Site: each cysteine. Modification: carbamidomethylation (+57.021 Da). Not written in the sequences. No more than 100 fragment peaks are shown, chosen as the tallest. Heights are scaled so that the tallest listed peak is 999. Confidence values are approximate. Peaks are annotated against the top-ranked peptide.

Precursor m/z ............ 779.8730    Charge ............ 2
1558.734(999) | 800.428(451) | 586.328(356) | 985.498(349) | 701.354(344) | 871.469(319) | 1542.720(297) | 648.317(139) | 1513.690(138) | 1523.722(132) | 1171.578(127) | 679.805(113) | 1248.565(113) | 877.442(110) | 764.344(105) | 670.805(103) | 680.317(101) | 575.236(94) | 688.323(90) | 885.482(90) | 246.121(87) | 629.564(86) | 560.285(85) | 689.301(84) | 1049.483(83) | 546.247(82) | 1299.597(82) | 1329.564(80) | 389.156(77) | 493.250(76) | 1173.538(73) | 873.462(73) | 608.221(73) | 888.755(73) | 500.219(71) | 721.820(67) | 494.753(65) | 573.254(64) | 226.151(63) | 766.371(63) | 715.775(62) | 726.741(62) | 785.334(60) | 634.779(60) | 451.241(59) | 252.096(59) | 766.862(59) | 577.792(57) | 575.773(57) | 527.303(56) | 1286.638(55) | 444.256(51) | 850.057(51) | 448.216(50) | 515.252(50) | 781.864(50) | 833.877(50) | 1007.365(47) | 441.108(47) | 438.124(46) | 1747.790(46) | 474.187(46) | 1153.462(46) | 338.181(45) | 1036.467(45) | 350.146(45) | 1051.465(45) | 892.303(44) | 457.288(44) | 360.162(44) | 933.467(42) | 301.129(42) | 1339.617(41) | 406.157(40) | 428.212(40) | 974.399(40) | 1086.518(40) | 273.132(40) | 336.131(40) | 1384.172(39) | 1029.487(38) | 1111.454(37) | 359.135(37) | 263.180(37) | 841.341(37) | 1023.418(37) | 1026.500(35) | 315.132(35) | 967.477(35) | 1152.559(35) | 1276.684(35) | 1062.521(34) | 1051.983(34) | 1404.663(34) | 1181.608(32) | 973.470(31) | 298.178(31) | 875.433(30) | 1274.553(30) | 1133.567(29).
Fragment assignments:
- 457.288: y4
- 586.328: y5
- 701.354: y6
- 800.428: y7
- 871.469: y8
- 985.498: y9
- 493.250: y9^2
- 1171.578: y10
- 967.477: y9-H2O
- 577.792: y10-NH3^2
- 246.121: a2
- 360.162: a3
- 1558.734: precursor
Peptide: SWNWNAVDEGPKR [99%]
Mods: none
Elemental formula: C69H99N21O21
Calculated monoisotopic mass: 1557.7324 Da
Mass error: -0.6 ppm
Protein match: Plasma alpha-L-fucosidase (Fuca2, Q99KR8)
Position in protein: 141-153
Precursor neutral mass: 1557.731 Da
Order not shown by the fragments: S1-N3, G10-R13

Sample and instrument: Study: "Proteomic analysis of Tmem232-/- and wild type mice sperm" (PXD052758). The sample was prepared from Mus musculus. Digestion of the proteins employed trypsin. Source instrument: timsTOF Pro. Fragment m/z values are singly charged equivalents where a charge could be assigned, and as recorded otherwise.